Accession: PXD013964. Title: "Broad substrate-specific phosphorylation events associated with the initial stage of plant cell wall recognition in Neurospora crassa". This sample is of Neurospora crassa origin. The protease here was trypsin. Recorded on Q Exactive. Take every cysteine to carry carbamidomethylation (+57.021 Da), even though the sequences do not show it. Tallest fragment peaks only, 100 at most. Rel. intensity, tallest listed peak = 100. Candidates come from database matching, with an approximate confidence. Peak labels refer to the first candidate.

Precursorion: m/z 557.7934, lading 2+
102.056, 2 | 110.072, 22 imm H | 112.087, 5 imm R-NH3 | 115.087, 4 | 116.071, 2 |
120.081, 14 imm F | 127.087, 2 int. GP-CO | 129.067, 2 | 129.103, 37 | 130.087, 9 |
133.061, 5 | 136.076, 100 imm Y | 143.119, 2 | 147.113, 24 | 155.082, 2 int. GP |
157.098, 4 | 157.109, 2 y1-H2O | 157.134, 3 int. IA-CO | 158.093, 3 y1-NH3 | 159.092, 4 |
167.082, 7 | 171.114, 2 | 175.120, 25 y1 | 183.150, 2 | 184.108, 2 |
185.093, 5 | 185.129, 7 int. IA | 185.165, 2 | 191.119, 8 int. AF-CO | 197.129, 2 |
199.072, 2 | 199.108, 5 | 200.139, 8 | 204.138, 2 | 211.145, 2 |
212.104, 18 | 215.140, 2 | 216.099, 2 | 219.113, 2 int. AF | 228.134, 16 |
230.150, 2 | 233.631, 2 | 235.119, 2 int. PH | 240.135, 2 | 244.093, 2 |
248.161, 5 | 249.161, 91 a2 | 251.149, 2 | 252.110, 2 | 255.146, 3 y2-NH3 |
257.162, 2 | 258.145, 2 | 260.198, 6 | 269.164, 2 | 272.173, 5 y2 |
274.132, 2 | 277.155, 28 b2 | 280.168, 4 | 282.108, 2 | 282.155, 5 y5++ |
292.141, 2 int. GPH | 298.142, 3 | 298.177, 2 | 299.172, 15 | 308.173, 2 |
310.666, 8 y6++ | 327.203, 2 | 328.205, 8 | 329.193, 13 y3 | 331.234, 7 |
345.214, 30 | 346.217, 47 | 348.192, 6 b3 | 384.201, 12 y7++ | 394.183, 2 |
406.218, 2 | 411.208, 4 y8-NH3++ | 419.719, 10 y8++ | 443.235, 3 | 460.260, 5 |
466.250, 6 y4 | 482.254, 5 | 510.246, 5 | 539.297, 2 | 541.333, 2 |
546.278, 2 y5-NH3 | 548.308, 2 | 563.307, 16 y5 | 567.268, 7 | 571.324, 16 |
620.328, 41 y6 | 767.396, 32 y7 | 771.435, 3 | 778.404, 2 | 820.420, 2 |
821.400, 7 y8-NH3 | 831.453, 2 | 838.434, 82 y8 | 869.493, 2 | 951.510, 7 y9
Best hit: YIAFGPHGPR, probability 99%
Elemental formula: C53H75N15O12; Precursor error: +0.3 ppm; Intensity explained: 60%; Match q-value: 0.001; Protein: Cytochrome c oxidase subunit 5, mitochondrial (cya-4, P06810); Protein's organism: Neurospora crassa; Measured neutral mass: 1113.572 Da